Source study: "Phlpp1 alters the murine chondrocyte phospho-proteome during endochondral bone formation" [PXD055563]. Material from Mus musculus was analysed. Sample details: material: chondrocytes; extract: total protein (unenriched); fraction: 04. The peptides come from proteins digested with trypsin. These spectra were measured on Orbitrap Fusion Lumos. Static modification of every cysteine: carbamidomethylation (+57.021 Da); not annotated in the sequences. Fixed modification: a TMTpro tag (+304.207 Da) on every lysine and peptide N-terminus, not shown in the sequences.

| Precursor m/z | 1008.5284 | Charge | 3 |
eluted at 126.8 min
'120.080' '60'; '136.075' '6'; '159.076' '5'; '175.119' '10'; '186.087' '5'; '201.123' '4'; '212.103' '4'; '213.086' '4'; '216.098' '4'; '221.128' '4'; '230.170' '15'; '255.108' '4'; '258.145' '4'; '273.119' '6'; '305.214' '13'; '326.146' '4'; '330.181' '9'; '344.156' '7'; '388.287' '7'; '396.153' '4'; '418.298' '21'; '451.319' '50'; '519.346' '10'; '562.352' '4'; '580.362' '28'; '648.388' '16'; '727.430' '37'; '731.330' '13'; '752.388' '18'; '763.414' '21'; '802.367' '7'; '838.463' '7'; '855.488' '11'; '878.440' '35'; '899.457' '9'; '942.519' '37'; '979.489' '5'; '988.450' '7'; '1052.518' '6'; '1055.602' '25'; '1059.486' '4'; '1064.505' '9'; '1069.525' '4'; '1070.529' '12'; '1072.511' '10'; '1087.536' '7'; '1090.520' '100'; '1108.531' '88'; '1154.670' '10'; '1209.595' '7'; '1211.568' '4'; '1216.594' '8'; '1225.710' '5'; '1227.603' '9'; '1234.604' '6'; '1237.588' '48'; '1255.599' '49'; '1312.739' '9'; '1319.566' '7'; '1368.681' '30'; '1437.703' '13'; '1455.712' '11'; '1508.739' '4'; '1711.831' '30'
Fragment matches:
451.32 y1 +K
580.36 y2 +E
727.43 y3 +F
855.49 y4 +Q
942.52 y5 +S
1055.60 y6 +L
1154.67 y7 +V
1225.71 y8 +A
1312.74 y9 +S
418.30 b1 +L
519.35 b2 +T
648.39 b3 +E
763.41 b4 +D
878.44 b5 +D
1108.53 b7 +ET
1255.60 b8 +F
1368.68 b9 +L
1455.71 b10 +S
1711.83 b13 +ANA
562.35 y2-H2O
838.46 y4-NH3
1090.52 b7-H2O
1237.59 b8-H2O
1437.70 b10-H2O
1508.74 b11-H2O
1227.60 a8
159.08 SA internal
186.09 AN internal
201.12 LS internal
216.10 SQ internal
255.11 SAN-H2O internal
258.15 SAV internal
273.12 SAN internal
344.16 SANA internal
120.08 immonium F
305.21 intact tag
Candidate: LTEDDETFLSANASAVLSQFEK, 99%
Mods: only the fixed ones
Molecular formula: C121[13C]14H213N27[15N]4O46
Calculated mass: 3022.5632 Da
Cleavages seen: 18 of 21
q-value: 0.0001
Protein's organism: Mus musculus
Order not fixed by the main ion series: E6-T7, A11-A13
Another precursor seems to contribute: FGQDFSTFLEAGVEMAGQAPSQEDR [z=3] - y1 175.12, y6 731.33, b4 752.39, y7 802.37, b5 899.46, b7 1087.54, b8 1234.60